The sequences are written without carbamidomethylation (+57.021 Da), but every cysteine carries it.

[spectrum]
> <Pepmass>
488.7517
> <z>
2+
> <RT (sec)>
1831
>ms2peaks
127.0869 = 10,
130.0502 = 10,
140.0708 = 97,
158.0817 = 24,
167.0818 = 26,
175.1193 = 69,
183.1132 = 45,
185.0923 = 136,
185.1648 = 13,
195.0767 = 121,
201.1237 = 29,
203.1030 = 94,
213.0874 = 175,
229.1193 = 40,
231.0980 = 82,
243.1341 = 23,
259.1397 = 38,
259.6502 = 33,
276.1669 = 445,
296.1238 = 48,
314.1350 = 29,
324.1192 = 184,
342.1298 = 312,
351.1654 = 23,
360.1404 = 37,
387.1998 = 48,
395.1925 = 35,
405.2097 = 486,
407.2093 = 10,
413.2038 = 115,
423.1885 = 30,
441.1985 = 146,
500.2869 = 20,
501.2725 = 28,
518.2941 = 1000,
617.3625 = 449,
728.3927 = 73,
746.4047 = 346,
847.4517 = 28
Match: ETEVLETR
Match confidence: 0.99
Elemental formula: C40H69N11O17
Mass error: +1.6 ppm
Explained intensity: 81%
Protein match: Cleavage stimulation factor subunit 2 tau variant (CSTF2T, Q9H0L4)
Residues: 424-431
Protein's organism: Homo sapiens
Neutral mass: 975.489 Da
Annotated peaks: 175.1193 -> y1+; 201.1237 -> int. EV-CO; 203.1030 -> a2+; 213.0874 -> b2-H2O+; 229.1193 -> int. EV; 231.0980 -> b2+; 243.1341 -> int. LE; 259.1397 -> y2-NH3+; 259.6502 -> y4++; 276.1669 -> y2+; 342.1298 -> b3-H2O+; 360.1404 -> b3+; 387.1998 -> y3-H2O+; 405.2097 -> y3+; 441.1985 -> b4-H2O+; 500.2869 -> y4-H2O+; 501.2725 -> y4-NH3+; 518.2941 -> y4+; 617.3625 -> y5+; 728.3927 -> y6-H2O+; 746.4047 -> y6+; 847.4517 -> y7+

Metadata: The sample was prepared from Homo sapiens. Fragmentation: HCD.